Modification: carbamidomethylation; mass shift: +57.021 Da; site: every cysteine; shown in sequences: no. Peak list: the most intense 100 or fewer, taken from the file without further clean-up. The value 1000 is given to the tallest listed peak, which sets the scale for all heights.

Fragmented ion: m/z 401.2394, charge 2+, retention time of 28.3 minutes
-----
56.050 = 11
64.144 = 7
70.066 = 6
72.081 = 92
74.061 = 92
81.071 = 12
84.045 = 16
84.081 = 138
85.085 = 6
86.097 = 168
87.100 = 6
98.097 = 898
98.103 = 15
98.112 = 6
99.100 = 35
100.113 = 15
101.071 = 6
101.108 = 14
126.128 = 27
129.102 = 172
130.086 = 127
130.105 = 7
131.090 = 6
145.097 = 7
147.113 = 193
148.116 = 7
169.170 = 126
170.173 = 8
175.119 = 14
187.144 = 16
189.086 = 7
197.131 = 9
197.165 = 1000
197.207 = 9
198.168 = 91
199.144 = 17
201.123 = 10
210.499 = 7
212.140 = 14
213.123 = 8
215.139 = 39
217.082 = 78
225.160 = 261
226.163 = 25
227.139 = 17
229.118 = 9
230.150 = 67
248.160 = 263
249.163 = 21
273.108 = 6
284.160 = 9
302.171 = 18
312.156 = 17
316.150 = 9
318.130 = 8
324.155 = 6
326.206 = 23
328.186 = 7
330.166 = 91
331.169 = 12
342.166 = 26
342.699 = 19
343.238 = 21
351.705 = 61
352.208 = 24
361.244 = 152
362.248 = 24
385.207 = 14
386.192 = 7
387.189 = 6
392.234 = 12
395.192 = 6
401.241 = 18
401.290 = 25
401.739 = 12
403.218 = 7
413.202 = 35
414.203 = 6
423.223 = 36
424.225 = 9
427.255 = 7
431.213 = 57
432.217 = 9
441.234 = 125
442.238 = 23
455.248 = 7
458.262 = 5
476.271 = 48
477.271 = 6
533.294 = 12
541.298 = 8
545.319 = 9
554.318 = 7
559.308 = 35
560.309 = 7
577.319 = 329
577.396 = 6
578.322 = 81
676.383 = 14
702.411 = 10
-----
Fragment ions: y1 +K (147.113), y2 +T (248.160), y3 +L (361.244), y4 +D (476.271), y5 +T (577.319), y6 +V (676.383), b2 +[+26.0157]-VV (225.160), b3 +T (326.206), b4 +D (441.234), b5 +L (554.318), y1-H2O (129.102), y1-NH3 (130.086), y2-H2O (230.150), y3-H2O (343.238), y4-H2O (458.262), y5-H2O (559.308), b4-H2O (423.223), a1 (98.097), a2 (197.165), prec-H2O(2+) (392.234), prec(2+) (401.241), int. LT-CO (187.144), int. TD-CO (189.086), int. LT-H2O (197.131), int. VT (201.123), int. LT (215.139), int. TD (217.082), int. DL (229.118), int. TDL-H2O (312.156), int. VTD (316.150), int. TDL (330.166), int. TDLT (431.213), imm. V (72.081), imm. T (74.061), imm. K-NH3 (84.081), imm. L/I (86.097), imm. K (101.108), imm. K-NH3 iso1 (85.085), imm. L/I iso1 (87.100), a1 iso1 (99.100), y1-H2O iso1 (130.105), y1-NH3 iso1 (131.090), y1 iso1 (148.116), a2 iso1 (198.168), b2 iso1 (226.163), y2 iso1 (249.163), int. TDL iso1 (331.169), y3 iso1 (362.248), prec(2+) iso1 (401.739), b4-H2O iso1 (424.225), int. TDLT iso1 (432.217), b4 iso1 (442.238), y4 iso1 (477.271), y5-H2O iso1 (560.309), y5 iso1 (578.322)
Peptide: [+26.0157]-VVTDLTK
Confidence: very likely, 90%
Explained intensity: 88%
Backbone bonds with an ion: 6 of 6

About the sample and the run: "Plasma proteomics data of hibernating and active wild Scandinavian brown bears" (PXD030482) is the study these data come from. Sample: Ursus arctos arctos. Recorded for this sample: material: blood plasma (EDTA); extract: 50K MWCO filter permeate. Digestion was done with trypsin. Recorded with HCD fragmentation (instrument: Q Exactive HF).